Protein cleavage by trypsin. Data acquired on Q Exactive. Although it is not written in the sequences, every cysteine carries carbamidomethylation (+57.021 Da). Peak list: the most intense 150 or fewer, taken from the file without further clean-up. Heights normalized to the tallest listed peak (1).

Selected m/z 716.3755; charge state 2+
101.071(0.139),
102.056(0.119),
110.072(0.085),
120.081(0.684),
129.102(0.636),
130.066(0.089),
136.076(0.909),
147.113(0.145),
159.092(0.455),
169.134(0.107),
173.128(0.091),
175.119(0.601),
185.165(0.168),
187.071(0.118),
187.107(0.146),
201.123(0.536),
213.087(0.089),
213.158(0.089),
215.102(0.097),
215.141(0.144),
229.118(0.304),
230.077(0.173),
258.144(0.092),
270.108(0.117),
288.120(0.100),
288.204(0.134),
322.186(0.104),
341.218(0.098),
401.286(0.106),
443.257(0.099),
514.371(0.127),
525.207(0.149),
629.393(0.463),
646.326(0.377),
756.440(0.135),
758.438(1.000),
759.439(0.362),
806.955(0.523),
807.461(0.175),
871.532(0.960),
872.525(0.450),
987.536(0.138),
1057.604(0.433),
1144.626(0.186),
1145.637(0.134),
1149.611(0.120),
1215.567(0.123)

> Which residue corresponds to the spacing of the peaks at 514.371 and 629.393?
The residue matching the gap of 115.022 is aspartate (D), residue mass 115.027.

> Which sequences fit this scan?
1. EGTSWLEDILIR (confidence 99%)

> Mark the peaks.
a1 102.056
imm W 159.092
y1 175.119
b2 187.071
int. DI-28 201.123
int. DI 229.118
b3-18 270.108
b3 288.120
y2 288.204
y3 401.286
y4 514.371
y5 629.393
y6 758.438
y6 iso1 759.439
y7 871.532
y8 1057.604
y9 1144.626
y9 iso1 1145.637

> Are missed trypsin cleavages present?
Missed sites: 0.

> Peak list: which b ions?
b2 and b3.

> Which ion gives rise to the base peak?
m/z 758.438 is due to y6, that is, the last 6 residues (EDILIR), charge 1+.